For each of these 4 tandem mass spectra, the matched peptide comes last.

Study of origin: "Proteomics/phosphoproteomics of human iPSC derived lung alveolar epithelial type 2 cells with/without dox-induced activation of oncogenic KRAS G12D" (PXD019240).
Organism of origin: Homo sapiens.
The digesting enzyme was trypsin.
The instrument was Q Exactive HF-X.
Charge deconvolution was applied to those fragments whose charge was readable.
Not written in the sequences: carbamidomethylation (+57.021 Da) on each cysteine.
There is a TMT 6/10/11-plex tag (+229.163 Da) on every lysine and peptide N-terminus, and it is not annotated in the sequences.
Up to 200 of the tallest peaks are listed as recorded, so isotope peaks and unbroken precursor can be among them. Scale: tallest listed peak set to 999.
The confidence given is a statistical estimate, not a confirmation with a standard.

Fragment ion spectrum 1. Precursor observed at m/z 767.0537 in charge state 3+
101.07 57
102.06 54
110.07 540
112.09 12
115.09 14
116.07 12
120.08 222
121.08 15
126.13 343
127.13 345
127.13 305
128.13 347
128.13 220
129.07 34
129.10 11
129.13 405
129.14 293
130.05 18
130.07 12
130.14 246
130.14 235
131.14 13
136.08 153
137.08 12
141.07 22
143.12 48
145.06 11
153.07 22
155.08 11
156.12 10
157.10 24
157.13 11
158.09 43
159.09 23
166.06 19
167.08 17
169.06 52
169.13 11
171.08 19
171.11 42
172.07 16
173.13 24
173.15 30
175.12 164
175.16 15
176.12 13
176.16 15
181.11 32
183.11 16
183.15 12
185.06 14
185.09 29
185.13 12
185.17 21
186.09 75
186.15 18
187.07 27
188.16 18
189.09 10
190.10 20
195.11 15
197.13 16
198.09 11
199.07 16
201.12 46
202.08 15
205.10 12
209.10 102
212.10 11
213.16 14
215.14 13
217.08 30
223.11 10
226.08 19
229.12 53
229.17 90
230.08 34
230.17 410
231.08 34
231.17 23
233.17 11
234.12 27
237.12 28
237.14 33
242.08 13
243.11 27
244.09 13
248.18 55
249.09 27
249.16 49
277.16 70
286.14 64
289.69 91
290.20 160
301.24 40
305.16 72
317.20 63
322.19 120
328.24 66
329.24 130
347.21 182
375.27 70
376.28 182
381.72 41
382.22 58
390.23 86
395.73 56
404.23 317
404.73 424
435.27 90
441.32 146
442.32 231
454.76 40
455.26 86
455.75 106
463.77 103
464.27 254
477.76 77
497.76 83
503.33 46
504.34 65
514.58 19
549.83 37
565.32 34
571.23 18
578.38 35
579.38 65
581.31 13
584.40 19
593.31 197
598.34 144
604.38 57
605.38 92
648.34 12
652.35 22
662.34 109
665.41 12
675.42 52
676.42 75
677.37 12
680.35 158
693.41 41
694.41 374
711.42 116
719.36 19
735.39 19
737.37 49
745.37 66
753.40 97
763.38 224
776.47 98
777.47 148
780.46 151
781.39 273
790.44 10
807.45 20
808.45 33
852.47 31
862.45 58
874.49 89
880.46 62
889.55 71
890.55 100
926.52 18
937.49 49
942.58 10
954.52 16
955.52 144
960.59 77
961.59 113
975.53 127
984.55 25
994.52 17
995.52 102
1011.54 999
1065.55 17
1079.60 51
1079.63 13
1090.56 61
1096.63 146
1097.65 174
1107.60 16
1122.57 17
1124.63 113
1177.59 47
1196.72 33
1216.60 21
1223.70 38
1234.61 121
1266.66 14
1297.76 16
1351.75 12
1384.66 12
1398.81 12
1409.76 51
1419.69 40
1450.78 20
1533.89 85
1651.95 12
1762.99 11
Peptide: SFESTVGQGSDTYIYIFR
Certainty: 0.99
Other candidates: none in contention
Neutral mass: 2298.139 Da
Peak identities: [(175.12, "y1"), (322.19, "y2"), (435.27, "y3"), (598.34, "y4"), (711.42, "y5"), (874.49, "y6"), (975.53, "y7"), (1090.56, "y8"), (1177.59, "y9"), (1234.61, "y10"), (1419.69, "y12"), (317.20, "b1"), (464.27, "b2"), (593.31, "b3"), (680.35, "b4"), (781.39, "b5"), (880.46, "b6"), (937.49, "b7"), (1065.55, "b8"), (1122.57, "b9"), (158.09, "y1-NH3"), (305.16, "y2-NH3"), (581.31, "y4-NH3"), (1216.60, "y10-H2O"), (662.34, "b4-H2O"), (763.38, "b5-H2O"), (862.45, "b6-H2O"), (565.32, "a3"), (652.35, "a4"), (753.40, "a5"), (852.47, "a6"), (243.11, "internal GQG"), (101.07, "Q immonium"), (102.06, "E immonium"), (112.09, "R-NH3 immonium"), (120.08, "F immonium"), (136.08, "Y immonium"), (230.17, "cleaved tag"), (126.13, "tag reporter"), (127.13, "tag reporter"), (127.13, "tag reporter"), (128.13, "tag reporter"), (128.13, "tag reporter"), (129.13, "tag reporter"), (129.14, "tag reporter"), (130.14, "tag reporter"), (130.14, "tag reporter"), (131.14, "tag reporter"), (121.08, "F immonium+i"), (137.08, "Y immonium+i"), (176.12, "y1+i"), (231.17, "cleaved tag+i")]

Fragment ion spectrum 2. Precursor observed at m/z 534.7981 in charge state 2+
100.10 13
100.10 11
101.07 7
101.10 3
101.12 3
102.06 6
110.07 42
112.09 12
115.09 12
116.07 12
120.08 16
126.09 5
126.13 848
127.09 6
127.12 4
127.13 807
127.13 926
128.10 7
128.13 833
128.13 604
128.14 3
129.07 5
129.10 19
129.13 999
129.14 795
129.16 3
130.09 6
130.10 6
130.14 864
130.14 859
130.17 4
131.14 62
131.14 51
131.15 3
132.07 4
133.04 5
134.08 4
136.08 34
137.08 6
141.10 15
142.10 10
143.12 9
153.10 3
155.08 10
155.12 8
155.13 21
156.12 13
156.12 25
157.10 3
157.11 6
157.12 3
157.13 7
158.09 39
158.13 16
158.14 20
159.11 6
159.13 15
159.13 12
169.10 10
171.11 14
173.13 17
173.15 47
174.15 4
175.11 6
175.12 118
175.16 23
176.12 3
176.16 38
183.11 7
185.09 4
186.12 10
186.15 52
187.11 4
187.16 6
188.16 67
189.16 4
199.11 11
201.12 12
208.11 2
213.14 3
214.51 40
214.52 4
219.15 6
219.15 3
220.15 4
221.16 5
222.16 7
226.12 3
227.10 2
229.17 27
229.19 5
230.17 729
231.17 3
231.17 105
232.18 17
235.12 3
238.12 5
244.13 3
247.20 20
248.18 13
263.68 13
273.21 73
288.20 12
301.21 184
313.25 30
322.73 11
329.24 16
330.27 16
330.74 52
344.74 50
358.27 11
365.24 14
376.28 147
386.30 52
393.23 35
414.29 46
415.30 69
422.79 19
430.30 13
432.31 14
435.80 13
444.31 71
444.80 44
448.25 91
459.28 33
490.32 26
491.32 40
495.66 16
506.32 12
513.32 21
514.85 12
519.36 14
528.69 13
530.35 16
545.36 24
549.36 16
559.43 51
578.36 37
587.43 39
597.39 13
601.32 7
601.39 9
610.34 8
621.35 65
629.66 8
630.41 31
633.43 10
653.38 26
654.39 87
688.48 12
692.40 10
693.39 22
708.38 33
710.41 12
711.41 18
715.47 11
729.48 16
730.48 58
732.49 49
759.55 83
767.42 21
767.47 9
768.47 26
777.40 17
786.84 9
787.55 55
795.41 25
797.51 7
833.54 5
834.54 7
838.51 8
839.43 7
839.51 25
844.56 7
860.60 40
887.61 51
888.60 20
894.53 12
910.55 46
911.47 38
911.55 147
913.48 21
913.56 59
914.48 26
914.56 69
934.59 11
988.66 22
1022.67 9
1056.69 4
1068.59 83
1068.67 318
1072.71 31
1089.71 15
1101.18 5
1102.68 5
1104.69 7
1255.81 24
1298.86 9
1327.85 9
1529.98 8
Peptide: YLDSSVR
Certainty: 0.90
Other candidates: none in contention
Neutral mass: 1067.582 Da
Peak identities: [(175.12, "y1"), (448.25, "y4"), (393.23, "b1"), (506.32, "b2"), (621.35, "b3"), (708.38, "b4"), (795.41, "b5"), (157.11, "y1-H2O"), (158.09, "y1-NH3"), (777.40, "b5-H2O"), (365.24, "a1"), (767.42, "a5"), (1068.59, "precursor"), (112.09, "R-NH3 immonium"), (136.08, "Y immonium"), (230.17, "cleaved tag"), (126.13, "tag reporter"), (127.13, "tag reporter"), (127.13, "tag reporter"), (128.13, "tag reporter"), (128.13, "tag reporter"), (128.14, "tag reporter"), (129.13, "tag reporter"), (129.14, "tag reporter"), (130.14, "tag reporter"), (130.14, "tag reporter"), (131.14, "tag reporter"), (131.14, "tag reporter"), (131.15, "tag reporter"), (137.08, "Y immonium+i"), (176.12, "y1+i"), (231.17, "cleaved tag+i"), (232.18, "cleaved tag+2i")]

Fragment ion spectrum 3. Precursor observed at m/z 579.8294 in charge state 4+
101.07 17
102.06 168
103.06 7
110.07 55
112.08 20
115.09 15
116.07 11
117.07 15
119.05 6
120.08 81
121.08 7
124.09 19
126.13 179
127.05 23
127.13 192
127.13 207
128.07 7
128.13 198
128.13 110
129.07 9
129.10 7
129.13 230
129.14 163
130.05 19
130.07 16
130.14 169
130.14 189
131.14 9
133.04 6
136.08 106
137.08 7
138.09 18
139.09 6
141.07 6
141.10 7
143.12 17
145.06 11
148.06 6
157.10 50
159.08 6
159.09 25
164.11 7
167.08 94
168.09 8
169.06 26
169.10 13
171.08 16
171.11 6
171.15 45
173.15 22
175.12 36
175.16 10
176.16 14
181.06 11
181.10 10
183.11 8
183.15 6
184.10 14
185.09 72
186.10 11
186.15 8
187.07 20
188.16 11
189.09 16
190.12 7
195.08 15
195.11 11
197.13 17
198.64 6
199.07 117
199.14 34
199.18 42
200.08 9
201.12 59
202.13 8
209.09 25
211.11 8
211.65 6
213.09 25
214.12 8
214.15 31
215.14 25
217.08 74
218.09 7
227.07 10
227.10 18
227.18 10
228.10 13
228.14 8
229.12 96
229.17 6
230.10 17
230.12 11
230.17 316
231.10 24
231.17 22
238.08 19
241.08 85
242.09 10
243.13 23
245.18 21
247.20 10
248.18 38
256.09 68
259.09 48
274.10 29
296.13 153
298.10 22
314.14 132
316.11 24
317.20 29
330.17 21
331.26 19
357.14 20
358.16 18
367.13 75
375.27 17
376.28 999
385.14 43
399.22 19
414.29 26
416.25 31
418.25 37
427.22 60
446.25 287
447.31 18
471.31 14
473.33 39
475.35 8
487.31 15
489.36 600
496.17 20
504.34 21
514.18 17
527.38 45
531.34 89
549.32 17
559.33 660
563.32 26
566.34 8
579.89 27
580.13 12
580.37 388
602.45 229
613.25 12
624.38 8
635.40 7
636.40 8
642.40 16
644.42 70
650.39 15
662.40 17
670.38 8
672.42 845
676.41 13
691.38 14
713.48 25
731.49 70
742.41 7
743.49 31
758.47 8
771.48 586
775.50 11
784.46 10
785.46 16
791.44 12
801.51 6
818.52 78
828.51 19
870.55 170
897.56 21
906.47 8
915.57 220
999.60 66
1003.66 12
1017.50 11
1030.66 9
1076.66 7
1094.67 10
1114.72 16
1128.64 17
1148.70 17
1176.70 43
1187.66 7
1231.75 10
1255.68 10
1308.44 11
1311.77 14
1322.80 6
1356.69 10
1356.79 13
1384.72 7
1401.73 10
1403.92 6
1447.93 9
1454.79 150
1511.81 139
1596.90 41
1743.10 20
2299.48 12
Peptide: SELIVVEEGSEPSELIK
Certainty: 0.99
Other candidates: none in contention
Neutral mass: 2315.288 Da
Peak identities: [(376.28, "y1"), (489.36, "y2"), (245.18, "y2(2+)"), (602.45, "y3"), (731.49, "y4"), (818.52, "y5"), (915.57, "y6"), (317.20, "b1"), (446.25, "b2"), (559.33, "b3"), (672.42, "b4"), (771.48, "b5"), (870.55, "b6"), (999.60, "b7"), (1128.64, "b8"), (1401.73, "b11"), (713.48, "y4-H2O"), (897.56, "y6-H2O"), (418.25, "a2"), (531.34, "a3"), (644.42, "a4"), (743.49, "a5"), (117.07, "internal GS-CO"), (127.05, "internal GS-H2O"), (145.06, "internal GS"), (157.10, "internal PS-CO"), (159.08, "internal EG-CO"), (167.08, "internal PS-H2O"), (169.06, "internal EG-H2O"), (171.15, "internal VV-CO"), (185.09, "internal PS"), (187.07, "internal EG"), (189.09, "internal SE-CO"), (199.07, "internal SE-H2O"), (199.14, "internal VV"), (199.18, "internal LI-CO"), (201.12, "internal VE-CO"), (209.09, "internal EP-H2O"), (211.11, "internal VE-H2O"), (215.14, "internal EL-CO"), (217.08, "internal SE"), (227.10, "internal EP"), (227.18, "internal LI"), (229.12, "internal VE"), (231.10, "internal EE-CO"), (241.08, "internal EE-H2O"), (243.13, "internal EL"), (256.09, "internal EGS-H2O"), (259.09, "internal EE"), (274.10, "internal EGS"), (296.13, "internal SEP-H2O"), (298.10, "internal EEG-H2O"), (314.14, "internal SEP"), (316.11, "internal EEG"), (330.17, "internal SEL"), (358.16, "internal VEE"), (427.22, "internal PSEL"), (102.06, "E immonium"), (230.17, "cleaved tag"), (126.13, "tag reporter"), (127.13, "tag reporter"), (127.13, "tag reporter"), (128.13, "tag reporter"), (128.13, "tag reporter"), (129.13, "tag reporter"), (129.14, "tag reporter"), (130.14, "tag reporter"), (130.14, "tag reporter"), (131.14, "tag reporter"), (103.06, "E immonium+i"), (168.09, "internal PS-H2O+i"), (186.10, "internal PS+i"), (200.08, "internal SE-H2O+i"), (202.13, "internal VE-CO+i"), (218.09, "internal SE+i"), (230.12, "internal VE+i"), (231.17, "cleaved tag+i"), (242.09, "internal EE-H2O+i")]

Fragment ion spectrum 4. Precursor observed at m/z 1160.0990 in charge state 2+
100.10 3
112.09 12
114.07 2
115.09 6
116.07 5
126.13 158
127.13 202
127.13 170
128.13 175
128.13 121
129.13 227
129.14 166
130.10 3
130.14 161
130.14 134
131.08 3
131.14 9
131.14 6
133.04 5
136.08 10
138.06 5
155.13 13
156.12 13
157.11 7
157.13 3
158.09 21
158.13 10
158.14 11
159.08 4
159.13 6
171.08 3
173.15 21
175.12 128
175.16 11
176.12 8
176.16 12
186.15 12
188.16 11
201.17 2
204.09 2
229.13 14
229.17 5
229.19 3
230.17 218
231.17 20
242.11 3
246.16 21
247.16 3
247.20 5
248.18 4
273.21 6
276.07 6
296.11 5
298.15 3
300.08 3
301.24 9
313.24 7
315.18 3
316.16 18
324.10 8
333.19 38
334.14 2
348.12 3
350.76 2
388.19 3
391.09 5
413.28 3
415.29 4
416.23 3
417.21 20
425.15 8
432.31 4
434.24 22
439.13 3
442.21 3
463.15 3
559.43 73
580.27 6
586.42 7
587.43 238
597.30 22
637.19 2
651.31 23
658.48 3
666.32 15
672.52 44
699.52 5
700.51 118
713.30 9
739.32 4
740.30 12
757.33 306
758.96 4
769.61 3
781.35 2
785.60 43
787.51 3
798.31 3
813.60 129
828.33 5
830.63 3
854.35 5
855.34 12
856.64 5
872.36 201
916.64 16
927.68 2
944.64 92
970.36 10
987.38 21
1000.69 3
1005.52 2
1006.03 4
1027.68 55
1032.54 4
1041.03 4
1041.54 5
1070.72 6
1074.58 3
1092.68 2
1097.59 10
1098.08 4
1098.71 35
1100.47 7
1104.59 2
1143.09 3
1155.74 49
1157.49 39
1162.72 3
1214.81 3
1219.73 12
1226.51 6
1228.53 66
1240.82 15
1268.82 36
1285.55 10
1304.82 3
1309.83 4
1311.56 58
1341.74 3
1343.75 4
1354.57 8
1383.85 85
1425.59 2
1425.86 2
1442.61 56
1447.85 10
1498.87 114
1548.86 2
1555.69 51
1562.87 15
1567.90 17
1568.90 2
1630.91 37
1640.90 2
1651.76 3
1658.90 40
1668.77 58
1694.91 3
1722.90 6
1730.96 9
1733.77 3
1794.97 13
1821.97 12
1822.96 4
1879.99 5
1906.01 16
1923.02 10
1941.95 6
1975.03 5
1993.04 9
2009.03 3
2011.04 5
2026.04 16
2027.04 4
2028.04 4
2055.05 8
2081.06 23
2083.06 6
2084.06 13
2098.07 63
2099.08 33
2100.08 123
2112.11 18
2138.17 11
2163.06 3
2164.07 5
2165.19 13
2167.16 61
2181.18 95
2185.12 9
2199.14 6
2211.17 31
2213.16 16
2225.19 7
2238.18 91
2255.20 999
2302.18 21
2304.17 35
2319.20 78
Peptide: KLLMM(ox)AGIDDCYTSAR
Certainty: 0.98
Other candidates: none in contention
Neutral mass: 2318.183 Da
Peak identities: [(175.12, "y1"), (246.16, "y2"), (333.19, "y3"), (434.24, "y4"), (597.30, "y5"), (757.33, "y6"), (872.36, "y7"), (987.38, "y8"), (1100.47, "y9"), (1157.49, "y10"), (1228.53, "y11"), (587.43, "b1"), (700.51, "b2"), (813.60, "b3"), (944.64, "b4"), (1162.72, "b6"), (1219.73, "b7"), (1447.85, "b9"), (1562.87, "b10"), (1722.90, "b11"), (157.11, "y1-H2O"), (158.09, "y1-NH3"), (229.13, "y2-NH3"), (315.18, "y3-H2O"), (316.16, "y3-NH3"), (416.23, "y4-H2O"), (417.21, "y4-NH3"), (580.27, "y5-NH3"), (739.32, "y6-H2O"), (740.30, "y6-NH3"), (854.35, "y7-H2O"), (855.34, "y7-NH3"), (970.36, "y8-NH3"), (1311.56, "y12-CH4SO"), (1442.61, "y13-CH4SO"), (1555.69, "y14-CH4SO"), (1668.77, "y15-CH4SO"), (1027.68, "b5-CH4SO"), (1098.71, "b6-CH4SO"), (1155.74, "b7-CH4SO"), (1268.82, "b8-CH4SO"), (1383.85, "b9-CH4SO"), (1498.87, "b10-CH4SO"), (1658.90, "b11-CH4SO"), (1821.97, "b12-CH4SO"), (1923.02, "b13-CH4SO"), (559.43, "a1"), (672.52, "a2"), (785.60, "a3"), (916.64, "a4"), (1694.91, "a11"), (2319.20, "precursor"), (391.09, "internal DDC"), (425.15, "internal CYT"), (439.13, "internal DCY"), (112.09, "R-NH3 immonium"), (133.04, "C(cam) immonium"), (136.08, "Y immonium"), (230.17, "cleaved tag"), (126.13, "tag reporter"), (127.13, "tag reporter"), (127.13, "tag reporter"), (128.13, "tag reporter"), (128.13, "tag reporter"), (129.13, "tag reporter"), (129.14, "tag reporter"), (130.14, "tag reporter"), (130.14, "tag reporter"), (131.14, "tag reporter"), (131.14, "tag reporter"), (176.12, "y1+i"), (231.17, "cleaved tag+i"), (247.16, "y2+i"), (1822.96, "b12-CH4SO+i")]